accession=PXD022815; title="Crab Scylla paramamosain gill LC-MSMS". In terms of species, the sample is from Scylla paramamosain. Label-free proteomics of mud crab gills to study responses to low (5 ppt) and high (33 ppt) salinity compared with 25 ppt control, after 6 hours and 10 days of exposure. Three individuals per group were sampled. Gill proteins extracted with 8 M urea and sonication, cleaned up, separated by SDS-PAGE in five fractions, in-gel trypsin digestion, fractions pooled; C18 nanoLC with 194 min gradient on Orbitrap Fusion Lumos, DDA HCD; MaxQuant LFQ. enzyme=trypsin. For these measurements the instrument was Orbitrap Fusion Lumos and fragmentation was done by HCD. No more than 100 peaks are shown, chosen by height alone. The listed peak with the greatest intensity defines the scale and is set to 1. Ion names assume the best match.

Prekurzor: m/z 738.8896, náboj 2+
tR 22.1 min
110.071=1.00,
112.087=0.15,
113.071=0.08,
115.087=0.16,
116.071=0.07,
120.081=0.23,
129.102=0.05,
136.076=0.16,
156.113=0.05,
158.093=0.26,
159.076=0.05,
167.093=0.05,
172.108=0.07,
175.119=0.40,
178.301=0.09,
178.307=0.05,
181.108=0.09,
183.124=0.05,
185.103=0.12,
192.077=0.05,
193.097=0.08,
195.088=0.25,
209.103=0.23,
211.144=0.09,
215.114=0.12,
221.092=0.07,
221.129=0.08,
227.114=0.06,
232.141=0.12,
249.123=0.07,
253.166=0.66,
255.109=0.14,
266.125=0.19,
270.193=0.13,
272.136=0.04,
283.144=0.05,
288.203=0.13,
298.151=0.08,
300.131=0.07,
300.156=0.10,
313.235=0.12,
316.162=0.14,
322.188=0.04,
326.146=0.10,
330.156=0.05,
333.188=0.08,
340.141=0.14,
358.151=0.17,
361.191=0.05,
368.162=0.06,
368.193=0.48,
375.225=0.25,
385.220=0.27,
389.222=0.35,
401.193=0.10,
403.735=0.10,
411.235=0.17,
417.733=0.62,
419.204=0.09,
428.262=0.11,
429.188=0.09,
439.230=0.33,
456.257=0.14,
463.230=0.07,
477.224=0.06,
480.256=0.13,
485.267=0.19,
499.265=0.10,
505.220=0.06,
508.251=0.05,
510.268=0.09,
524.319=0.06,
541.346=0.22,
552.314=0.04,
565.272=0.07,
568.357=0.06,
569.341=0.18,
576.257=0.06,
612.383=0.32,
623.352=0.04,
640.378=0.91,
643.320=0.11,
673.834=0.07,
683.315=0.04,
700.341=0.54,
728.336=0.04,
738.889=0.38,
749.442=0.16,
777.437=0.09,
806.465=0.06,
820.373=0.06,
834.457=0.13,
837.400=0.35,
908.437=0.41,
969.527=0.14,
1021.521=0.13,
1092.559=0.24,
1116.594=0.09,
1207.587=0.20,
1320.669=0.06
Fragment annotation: H immonium at 110.071, R-NH3 immonium at 112.087, F immonium at 120.081, Y immonium at 136.076, y1-NH3+ at 158.093, int TG at 159.076, int HG-CO at 167.093, y1+ at 175.119, int AH-CO at 181.108, int GY-CO at 193.097, int HG at 195.088, int AH at 209.103, y2-NH3+ at 215.114, int GY at 221.092, int FT-CO at 221.129, y2+ at 232.141, int FT at 249.123, b2-NH3+ at 253.166, int AHG at 266.125, b2+ at 270.193, int RD at 272.136, int DAI at 300.156, y3-NH3+ at 316.162, int IAH at 322.188, y3+ at 333.188, int HGY at 358.151, int GYF at 368.162, b3-NH3+ at 368.193, b3+ at 385.220, b7++ at 389.222, b8++ at 417.733, y7++ at 419.204, a4+ at 428.262, int AHGY at 429.188, b4-NH3+ at 439.230, b4+ at 456.257, y4-NH3+ at 463.230, y4+ at 480.256, b9++ at 499.265, int HGYF at 505.220, a5+ at 541.346, b5-NH3+ at 552.314, b5+ at 569.341, a6+ at 612.383, b6-NH3+ at 623.352, b6+ at 640.378, y5+ at 643.320, y12-NH3++ at 673.834, y6-NH3+ at 683.315, y6+ at 700.341, p++ at 738.889, a7+ at 749.442, b7+ at 777.437, a8+ at 806.465, y7-NH3+ at 820.373, b8+ at 834.457, y7+ at 837.400, y8+ at 908.437, y9+ at 1021.521, y10+ at 1092.559, y11+ at 1207.587
Leading candidate: IRDAIAHGYFTGR - very strong, 99%
Mods: none | Precursor mass error: +0.9 ppm | Bonds covered: 11 of 12 | Neutral mass: 1475.765 Da | Residues whose order the peaks leave open: I1-R2